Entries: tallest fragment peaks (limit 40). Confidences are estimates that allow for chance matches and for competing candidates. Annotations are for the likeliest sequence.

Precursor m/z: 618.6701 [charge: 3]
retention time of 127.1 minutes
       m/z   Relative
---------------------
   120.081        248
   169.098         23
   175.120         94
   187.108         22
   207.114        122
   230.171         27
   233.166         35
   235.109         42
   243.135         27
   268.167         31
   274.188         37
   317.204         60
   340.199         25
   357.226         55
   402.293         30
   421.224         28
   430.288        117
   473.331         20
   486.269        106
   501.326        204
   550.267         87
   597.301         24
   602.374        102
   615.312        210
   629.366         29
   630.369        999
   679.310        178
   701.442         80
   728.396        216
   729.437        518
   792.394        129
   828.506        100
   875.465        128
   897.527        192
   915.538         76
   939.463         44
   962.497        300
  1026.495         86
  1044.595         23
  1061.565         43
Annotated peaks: 175.120: y1+ +R | 274.188: y2+ +V | 421.224: y3+ +M[Oxidation] | 550.267: y4+ +E | 679.310: y5+ +E | 792.394: y6+ +L | 939.463: y7+ +F | 1026.495: y8+ +S | 317.204: b1+ +[TMT6plex]-S | 430.288: b2+ +I | 501.326: b3+ +A | 630.369: b4+ +E | 729.437: b5+ +V | 828.506: b6+ +V | 915.538: b7+ +S | 357.226: y3-CH4SO+ | 486.269: y4-CH4SO+ | 615.312: y5-CH4SO+ | 728.396: y6-CH4SO+ | 875.465: y7-CH4SO+ | 962.497: y8-CH4SO+ | 1061.565: y9-CH4SO+ | 897.527: b7-H2O+ | 1044.595: b8-H2O+ | 402.293: a2+ | 473.331: a3+ | 602.374: a4+ | 701.442: a5+ | 169.098: int(VS-H2O) | 187.108: int(VS) | 207.114: int(SF-CO) | 235.109: int(SF) | 243.135: int(LE) | 120.081: imm. F | 230.171: tag ion
Best hit: [TMT6plex]-SIAEVVSFLEEM[Oxidation]VR - 0.99
Calculated mass: 1852.9807 Da; Precursor error: +4.2 ppm; Explained intensity: 97%; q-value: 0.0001; Measured neutral mass: 1852.988 Da; Order not shown by the fragments: none

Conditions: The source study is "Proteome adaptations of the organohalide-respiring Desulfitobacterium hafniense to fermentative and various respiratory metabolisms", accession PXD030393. Biological source: Desulfitobacterium hafniense DCB-2. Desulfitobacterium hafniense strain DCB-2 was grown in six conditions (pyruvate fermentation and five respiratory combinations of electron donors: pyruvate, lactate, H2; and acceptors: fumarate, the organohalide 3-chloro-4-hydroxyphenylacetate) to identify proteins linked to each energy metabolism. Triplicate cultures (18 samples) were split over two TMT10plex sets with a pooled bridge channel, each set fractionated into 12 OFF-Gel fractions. Sample details: strain: DCB-2; material: cells; extract: OFF-Gel peptide fraction; fraction: 01. The protease used was trypsin. Run on Orbitrap Fusion Lumos, fragmented with HCD.